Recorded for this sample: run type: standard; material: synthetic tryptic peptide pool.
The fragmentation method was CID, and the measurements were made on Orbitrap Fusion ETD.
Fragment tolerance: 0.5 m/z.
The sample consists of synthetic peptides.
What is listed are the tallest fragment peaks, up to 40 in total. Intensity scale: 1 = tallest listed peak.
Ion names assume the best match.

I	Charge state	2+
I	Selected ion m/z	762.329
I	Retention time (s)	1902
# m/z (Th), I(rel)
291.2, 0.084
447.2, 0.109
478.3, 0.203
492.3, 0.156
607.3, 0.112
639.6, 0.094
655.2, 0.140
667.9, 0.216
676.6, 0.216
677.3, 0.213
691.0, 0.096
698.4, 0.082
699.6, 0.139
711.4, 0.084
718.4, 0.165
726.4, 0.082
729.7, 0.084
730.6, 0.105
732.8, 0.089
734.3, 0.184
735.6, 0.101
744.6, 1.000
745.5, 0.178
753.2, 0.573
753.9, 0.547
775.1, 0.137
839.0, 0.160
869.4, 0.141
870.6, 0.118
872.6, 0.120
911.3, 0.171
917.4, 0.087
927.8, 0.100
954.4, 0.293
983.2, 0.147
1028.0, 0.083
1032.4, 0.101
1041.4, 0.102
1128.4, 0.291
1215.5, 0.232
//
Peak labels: y4 492.3 | y5 +D 607.3 | y7 +FD 869.4 | y9 +GD 1041.4 | y10 +S 1128.4 | y11 +S 1215.5 | b7 655.2 | b9 +FD 917.4 | b10 +D 1032.4 | precursor-H2O^2+ 753.2
What it could be:
* GNHSSGDFDDGFLR: 99%
PTMs: none
Molecular formula: C64H90N20O24
Monoisotopic mass: 1522.6437 Da
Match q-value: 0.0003
Cleavage: one end was not made by the enzyme
Residues whose order the peaks leave open: G1-H3, G6-D7, F8-D9, G11-R14